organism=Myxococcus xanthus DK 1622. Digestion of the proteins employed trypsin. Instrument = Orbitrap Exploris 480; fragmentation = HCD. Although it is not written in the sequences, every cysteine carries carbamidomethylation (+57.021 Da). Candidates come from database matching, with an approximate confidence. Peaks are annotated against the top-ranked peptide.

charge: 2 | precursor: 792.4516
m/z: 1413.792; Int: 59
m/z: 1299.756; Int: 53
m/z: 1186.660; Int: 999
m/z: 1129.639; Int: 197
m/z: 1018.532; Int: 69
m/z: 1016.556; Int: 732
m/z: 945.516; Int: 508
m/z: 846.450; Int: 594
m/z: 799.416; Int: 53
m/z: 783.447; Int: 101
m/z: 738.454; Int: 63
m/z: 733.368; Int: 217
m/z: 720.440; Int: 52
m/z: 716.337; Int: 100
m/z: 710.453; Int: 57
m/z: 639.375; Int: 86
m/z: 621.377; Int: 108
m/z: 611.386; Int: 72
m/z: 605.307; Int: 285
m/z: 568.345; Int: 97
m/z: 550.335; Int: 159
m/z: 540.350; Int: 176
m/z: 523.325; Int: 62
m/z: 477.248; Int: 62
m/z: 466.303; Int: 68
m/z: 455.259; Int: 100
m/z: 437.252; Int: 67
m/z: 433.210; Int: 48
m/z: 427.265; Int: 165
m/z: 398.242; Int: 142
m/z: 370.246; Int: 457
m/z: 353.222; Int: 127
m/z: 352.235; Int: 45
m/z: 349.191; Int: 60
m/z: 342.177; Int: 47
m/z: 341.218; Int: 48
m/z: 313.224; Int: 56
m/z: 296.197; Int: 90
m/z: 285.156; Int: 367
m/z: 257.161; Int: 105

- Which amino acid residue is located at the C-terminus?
  Lysine [K].

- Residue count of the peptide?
  Length: 17 residues.

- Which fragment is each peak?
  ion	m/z
a4	257.161
b4	285.156
int. VIQ	341.218
y3	349.191
a5	370.246
b5	398.242
a6	427.265
b6-H2O	437.252
b6	455.259
y4	477.248
a7	540.350
b7-H2O	550.335
b7	568.345
y6	605.307
a8	611.386
b8-H2O	621.377
b8	639.375
a9	710.453
y7-NH3	716.337
b9-H2O	720.440
y7	733.368
b9	738.454
p-H2O^2+	783.447
y8	846.450
y9	945.516
y10	1016.556
y11	1129.639
y12	1186.660
y13	1299.756
y15	1413.792

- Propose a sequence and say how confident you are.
  GLGGIGLAVIQGAQMAK 99%